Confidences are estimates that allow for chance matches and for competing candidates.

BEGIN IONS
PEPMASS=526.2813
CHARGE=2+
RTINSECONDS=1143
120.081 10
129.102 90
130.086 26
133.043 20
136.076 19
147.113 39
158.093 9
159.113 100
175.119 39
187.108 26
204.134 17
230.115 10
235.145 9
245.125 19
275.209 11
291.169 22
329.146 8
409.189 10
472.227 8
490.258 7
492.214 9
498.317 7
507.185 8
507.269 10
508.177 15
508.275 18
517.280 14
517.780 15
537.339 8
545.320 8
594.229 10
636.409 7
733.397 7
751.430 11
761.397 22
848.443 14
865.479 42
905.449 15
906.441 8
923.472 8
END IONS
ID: RLFQSESGK (prob. 99%)
Mods: none
Elemental formula: C45H74N14O15
Theoretical neutral mass: 1050.5458 Da
Share of listed intensity explained: 41%
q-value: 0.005
Measured neutral mass: 1050.548 Da
Specificity: one end was not made by the enzyme
Order not fixed by the main ion series: R1-Q4, S5-E6
Peaks accounted for: 147.113 is y1 +K | 204.134 is y2 +G | 291.169 is y3 +S | 545.320 is b4 | 761.397 is b6 +SE | 905.449 is b8 +SG | 129.102 is y1-18 | 130.086 is y1-17 | 187.108 is y2-17 | 733.397 is a6 | 517.280 is precursor-18^2+ | 120.081 is imm F | 517.780 is precursor-18^2+ isotope

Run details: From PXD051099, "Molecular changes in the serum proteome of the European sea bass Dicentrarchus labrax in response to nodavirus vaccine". Biological source: Dicentrarchus labrax. Conditions of this sample: material: blood serum. The peptides come from proteins digested with trypsin. These spectra were measured on Orbitrap Exploris 480.